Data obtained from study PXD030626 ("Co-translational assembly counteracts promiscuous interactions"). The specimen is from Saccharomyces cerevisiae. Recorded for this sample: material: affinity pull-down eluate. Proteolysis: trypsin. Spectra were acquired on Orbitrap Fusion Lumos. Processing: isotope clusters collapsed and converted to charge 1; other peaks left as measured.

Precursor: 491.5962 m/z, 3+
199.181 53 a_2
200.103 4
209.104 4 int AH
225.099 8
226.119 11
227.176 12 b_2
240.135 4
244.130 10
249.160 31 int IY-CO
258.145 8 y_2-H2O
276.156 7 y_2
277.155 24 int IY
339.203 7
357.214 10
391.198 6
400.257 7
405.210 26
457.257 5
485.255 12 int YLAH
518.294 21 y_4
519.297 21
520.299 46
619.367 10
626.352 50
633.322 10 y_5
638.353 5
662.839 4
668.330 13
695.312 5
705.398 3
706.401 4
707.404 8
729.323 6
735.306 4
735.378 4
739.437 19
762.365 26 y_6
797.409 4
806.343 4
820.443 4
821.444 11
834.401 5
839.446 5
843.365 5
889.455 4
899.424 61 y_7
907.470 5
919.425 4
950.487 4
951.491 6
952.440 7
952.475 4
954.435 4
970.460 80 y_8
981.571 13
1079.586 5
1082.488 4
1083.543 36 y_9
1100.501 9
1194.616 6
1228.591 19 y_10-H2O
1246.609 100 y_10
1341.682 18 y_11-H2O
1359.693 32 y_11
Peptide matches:
  IIYLAHEDNKEK | 0.99
Modifications: none; Chemical formula: C66H105N17O21; Calculated monoisotopic mass: 1471.7671 Da; Precursor mass error: -0.2 ppm; Cleavages seen: 9 of 11; Protein match: Probable proteasome subunit alpha type-7 (PRE10, P21242); Location: 199-210; Protein's organism: Saccharomyces cerevisiae; Observed mass: 1471.767 Da